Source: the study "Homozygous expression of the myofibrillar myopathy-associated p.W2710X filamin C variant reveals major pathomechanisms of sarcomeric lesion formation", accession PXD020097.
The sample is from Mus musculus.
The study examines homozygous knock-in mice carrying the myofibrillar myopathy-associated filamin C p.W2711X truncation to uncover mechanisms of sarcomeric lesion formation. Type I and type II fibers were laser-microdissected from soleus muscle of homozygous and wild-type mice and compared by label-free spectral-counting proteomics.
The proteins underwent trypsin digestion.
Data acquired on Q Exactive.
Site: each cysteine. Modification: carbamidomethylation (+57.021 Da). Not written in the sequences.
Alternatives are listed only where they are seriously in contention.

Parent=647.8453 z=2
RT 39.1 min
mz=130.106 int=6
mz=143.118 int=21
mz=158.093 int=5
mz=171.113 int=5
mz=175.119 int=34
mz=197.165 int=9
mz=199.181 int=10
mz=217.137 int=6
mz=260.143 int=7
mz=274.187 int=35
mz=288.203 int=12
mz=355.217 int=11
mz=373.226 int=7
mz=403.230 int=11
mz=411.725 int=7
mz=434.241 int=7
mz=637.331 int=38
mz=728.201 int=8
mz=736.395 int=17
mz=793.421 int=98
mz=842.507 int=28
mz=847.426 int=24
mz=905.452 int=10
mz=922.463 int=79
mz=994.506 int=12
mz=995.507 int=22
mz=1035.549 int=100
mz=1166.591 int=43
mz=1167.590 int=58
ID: KMIEGVAYEVR (confidence 99%)
Modifications: none | Share of listed intensity explained: 78% | Bonds covered: 9 of 10 | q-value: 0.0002 | Residues the ladder does not order: A7-Y8
Annotation:
175.12	y1
274.19	y2
403.23	y3
637.33	y5
736.40	y6
793.42	y7
922.46	y8
1035.55	y9
1166.59	y10
260.14	b2
373.23	b3
158.09	y1-NH3
355.22	b3-H2O
143.12	VA-CO internal
171.11	VA internal
1167.59	y10 isotope